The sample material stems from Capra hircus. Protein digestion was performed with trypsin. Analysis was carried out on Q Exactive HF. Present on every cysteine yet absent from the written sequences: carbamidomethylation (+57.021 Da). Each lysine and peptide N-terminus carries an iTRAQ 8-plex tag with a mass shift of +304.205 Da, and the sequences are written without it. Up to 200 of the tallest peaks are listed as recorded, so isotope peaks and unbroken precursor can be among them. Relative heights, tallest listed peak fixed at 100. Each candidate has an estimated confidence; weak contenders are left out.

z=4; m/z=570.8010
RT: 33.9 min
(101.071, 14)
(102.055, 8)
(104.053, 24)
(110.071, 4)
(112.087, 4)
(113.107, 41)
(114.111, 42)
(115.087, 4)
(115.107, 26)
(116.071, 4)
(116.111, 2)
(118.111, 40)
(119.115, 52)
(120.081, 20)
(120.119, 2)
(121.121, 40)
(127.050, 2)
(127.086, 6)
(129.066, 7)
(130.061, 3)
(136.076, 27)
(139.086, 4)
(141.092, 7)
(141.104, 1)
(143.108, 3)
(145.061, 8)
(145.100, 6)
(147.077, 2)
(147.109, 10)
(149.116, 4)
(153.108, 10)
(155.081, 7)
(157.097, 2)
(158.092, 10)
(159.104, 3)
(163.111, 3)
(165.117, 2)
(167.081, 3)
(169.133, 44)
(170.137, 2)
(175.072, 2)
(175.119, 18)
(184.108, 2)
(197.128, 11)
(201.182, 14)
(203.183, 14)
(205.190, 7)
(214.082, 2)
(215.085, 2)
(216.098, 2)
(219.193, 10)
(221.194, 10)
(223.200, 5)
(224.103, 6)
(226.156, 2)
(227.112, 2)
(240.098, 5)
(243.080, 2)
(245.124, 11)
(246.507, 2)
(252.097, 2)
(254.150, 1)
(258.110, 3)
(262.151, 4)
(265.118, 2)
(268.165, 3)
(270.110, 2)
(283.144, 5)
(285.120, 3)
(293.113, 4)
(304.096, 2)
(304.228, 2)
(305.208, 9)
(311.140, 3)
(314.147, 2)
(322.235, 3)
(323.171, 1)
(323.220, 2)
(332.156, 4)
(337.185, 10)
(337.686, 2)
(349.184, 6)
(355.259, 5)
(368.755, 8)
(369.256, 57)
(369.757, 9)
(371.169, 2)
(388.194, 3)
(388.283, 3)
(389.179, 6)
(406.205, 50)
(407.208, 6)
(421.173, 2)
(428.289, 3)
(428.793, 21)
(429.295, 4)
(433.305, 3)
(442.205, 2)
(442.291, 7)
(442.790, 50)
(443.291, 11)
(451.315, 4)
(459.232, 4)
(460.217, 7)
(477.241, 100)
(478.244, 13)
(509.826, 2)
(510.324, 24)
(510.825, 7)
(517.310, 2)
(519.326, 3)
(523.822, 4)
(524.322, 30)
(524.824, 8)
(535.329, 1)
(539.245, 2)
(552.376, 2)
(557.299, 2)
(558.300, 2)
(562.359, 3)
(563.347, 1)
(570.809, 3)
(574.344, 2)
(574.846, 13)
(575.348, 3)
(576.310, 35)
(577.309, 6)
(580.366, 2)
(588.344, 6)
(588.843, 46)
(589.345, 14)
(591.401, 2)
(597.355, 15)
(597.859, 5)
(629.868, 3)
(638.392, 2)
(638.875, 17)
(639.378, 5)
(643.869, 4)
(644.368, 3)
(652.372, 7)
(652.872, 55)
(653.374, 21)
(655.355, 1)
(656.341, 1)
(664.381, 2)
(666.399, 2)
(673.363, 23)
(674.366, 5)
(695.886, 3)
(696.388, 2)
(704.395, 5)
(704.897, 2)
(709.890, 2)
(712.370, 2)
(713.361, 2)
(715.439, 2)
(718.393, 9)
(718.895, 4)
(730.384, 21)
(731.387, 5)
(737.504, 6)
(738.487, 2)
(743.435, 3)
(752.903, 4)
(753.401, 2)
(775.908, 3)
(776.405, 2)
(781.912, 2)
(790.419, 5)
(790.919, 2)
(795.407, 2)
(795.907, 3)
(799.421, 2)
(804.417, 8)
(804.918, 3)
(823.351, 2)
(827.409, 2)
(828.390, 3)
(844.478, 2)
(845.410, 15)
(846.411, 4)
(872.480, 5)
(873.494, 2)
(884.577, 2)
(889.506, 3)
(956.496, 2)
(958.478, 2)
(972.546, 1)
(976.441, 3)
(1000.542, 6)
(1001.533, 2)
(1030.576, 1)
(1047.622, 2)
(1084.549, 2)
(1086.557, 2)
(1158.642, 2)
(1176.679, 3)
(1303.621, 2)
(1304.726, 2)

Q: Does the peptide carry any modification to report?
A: Yes, specifically deamidation on N7.

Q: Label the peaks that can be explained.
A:
y1+: 175.12
y2+: 262.15
y3+: 349.18
y4+: 406.21
y5+: 477.24
y6+: 576.31
y7+: 673.36
y7++: 337.19
y8+: 730.38
y9+: 845.41
y10+: 976.44
b1+: 737.50
b1++: 369.26
b2+: 884.58
b2++: 442.79
b3+: 1047.62
b3++: 524.32
b4+: 1176.68
b4++: 588.84
b5+: 1304.73
b5++: 652.87
b6++: 718.39
b7++: 775.91
b8++: 804.42
y1-NH3+: 158.09
y2-NH3+: 245.12
y3-NH3+: 332.16
y4-H2O+: 388.19
y4-NH3+: 389.18
y5-H2O+: 459.23
y5-NH3+: 460.22
y7-H2O+: 655.36
y7-NH3+: 656.34
y8-H2O+: 712.37
y8-NH3+: 713.36
y9-H2O+: 827.41
y9-NH3+: 828.39
b5-H2O++: 643.87
b6-NH3++: 709.89
b8-H2O++: 795.41
b8-NH3++: 795.91
int GS-H2O: 127.05
int GP-CO: 127.09
int AG: 129.07
int GS: 145.06
int SS-CO: 147.08
int GP: 155.08
int PV-CO: 169.13
int SS: 175.07
int PV: 197.13
int AGS: 216.10
int EQ-H2O: 240.10
int GPV: 254.15
int EQ: 258.11
int YE-CO: 265.12
int PVA: 268.17
int N[Deamidated]GP: 270.11
int FY-CO: 283.14
int YE: 293.11
int MN[Deamidated]G: 304.10
int FY: 311.14
int YEQ: 421.17
immonium Q: 101.07
immonium E: 102.06
immonium M: 104.05
immonium R-NH3: 112.09
immonium Y: 136.08
reporter: 113.11
reporter: 114.11
reporter: 115.11
reporter: 116.11
reporter: 118.11
reporter: 119.12
reporter: 120.12
reporter: 121.12
int PV-CO 13C: 170.14
y7++ 13C: 337.69
b1++ 13C: 369.76
y4+ 13C: 407.21
b2++ 13C: 443.29
y5+ 13C: 478.24
b3++ 13C: 524.82
y6+ 13C: 577.31
b4++ 13C: 589.35
b5-H2O++ 13C: 644.37
b5++ 13C: 653.37
y7+ 13C: 674.37
b6++ 13C: 718.90
y8+ 13C: 731.39
b7++ 13C: 776.41
b8++ 13C: 804.92
y9+ 13C: 846.41

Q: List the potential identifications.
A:
#1 KFYEQMN[Deamidated]GPVAGSSR	0.99

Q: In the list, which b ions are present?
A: b1, b2, b3, b4, b5, b6, b7 and b8.